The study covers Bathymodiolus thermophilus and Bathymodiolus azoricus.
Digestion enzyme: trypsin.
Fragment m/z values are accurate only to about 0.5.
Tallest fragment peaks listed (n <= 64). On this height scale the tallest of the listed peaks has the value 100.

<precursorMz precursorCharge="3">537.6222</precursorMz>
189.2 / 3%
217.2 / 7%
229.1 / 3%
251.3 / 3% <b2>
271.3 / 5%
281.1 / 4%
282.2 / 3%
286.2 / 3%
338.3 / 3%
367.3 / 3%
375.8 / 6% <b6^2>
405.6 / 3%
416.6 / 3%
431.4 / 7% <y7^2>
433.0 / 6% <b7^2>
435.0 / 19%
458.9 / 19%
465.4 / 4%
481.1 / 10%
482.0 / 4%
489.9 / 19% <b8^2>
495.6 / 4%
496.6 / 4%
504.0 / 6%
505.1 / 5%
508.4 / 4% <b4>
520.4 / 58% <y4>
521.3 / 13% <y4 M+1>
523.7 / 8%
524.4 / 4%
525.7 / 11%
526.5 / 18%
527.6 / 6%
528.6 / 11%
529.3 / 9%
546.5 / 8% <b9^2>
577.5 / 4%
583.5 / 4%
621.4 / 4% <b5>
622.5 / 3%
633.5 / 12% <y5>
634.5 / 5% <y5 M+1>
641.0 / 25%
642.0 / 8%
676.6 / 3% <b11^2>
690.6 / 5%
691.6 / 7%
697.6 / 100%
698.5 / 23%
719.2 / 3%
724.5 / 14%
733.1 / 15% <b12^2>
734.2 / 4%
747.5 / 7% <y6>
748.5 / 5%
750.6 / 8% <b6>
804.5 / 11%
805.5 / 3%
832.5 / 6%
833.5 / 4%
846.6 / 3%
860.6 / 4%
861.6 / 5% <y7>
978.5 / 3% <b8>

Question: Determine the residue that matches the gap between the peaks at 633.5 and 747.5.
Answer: The gap equals 114.0 and corresponds to asparagine (N), which has a residue mass of 114.0.

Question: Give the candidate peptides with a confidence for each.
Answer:
1. LHQELENNLPYIK - 0.99

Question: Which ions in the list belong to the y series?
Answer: y4, y5, y6 and y7.

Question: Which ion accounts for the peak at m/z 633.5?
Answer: You are looking at y5 at m/z 633.5, which corresponds to the last 5 residues (LPYIK), charge 1+.

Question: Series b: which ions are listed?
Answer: b2, b4, b5, b6, b7, b8, b9, b11 and b12.